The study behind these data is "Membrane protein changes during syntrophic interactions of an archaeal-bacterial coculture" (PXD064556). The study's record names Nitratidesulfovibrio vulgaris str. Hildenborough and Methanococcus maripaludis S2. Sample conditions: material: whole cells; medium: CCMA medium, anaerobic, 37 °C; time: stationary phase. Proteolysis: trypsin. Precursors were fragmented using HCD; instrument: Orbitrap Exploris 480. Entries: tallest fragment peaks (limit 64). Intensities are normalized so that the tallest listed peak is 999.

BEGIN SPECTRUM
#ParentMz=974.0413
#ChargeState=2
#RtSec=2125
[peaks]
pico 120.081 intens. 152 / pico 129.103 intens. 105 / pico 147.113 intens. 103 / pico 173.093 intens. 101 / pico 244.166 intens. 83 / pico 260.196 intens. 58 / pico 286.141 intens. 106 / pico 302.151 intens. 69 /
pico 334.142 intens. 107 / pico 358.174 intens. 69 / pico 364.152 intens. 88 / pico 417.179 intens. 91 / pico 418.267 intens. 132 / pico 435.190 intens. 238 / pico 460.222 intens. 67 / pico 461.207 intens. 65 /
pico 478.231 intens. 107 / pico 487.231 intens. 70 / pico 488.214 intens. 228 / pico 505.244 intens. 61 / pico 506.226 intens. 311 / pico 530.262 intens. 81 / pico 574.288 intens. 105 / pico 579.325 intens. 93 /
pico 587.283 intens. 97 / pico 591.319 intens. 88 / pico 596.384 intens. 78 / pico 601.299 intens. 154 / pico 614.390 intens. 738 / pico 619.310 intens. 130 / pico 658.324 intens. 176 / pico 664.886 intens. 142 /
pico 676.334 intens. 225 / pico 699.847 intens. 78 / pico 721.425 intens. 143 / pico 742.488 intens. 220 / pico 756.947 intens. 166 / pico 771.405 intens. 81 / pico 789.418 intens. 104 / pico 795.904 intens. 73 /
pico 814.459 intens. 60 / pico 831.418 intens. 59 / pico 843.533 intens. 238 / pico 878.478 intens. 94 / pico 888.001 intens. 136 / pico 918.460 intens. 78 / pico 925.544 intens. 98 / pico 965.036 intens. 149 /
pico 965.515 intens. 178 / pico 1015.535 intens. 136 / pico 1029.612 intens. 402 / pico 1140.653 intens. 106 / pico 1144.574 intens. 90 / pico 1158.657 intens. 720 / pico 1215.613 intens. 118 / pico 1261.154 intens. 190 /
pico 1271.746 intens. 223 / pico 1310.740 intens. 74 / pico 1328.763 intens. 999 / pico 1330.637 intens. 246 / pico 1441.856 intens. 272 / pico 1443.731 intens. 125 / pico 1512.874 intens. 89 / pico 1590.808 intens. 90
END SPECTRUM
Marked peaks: 120.081 imm. F, 129.103 y(1)-H2O, 147.113 y(1), 173.093 b(2), 260.196 y(2), 302.151 b(3)-H2O, 334.142 internal-FDA, 364.152 internal-TFD, 417.179 b(4)-H2O, 418.267 y(4), 435.190 b(4), 478.231 a(5), 488.214 b(5)-H2O, 506.226 b(5), 530.262 internal-IEWT, 591.319 a(6), 596.384 y(6)-H2O, 601.299 b(6)-H2O, 614.390 y(6), 619.310 b(6), 658.324 b(7)-H2O, 664.886 y(12)++, 676.334 b(7), 721.425 y(13)++, 742.488 y(7), 756.947 y(14)++, 771.405 b(8)-H2O, 789.418 b(8), 814.459 y(15)++, 843.533 y(8), 888.001 y(16)++, 918.460 b(9), 965.036 parent-H2O++, 965.515 parent-NH3++, 1029.612 y(9), 1140.653 y(10)-H2O, 1158.657 y(10), 1271.746 y(11), 1310.740 y(12)-H2O, 1328.763 y(12), 1441.856 y(13), 1512.874 y(14)
Sequences that fit:
1. ATFDALGIEWTKPVGTIK	99%
Molecular formula: C91H143N21O26; Calculated mass: 1946.0513 Da; Error: +8.6 ppm; Matched intensity: 79%; Cleavages seen: 14 of 17; Species: Methanococcus maripaludis; Order not shown by the fragments: A1-T2, P13-V14, G15-T16
Likely co-fragmented peptide: GGTAAFIDAEHALDVAYAR, charge 2, m/z 974.49; its peaks: 358.174 b(5), 505.244 b(6), 579.325 y(5), 878.478 y(8), 1015.535 y(9), 1144.574 y(10), 1215.613 y(11), 1330.637 y(12), 1443.731 y(13), 1590.808 y(14)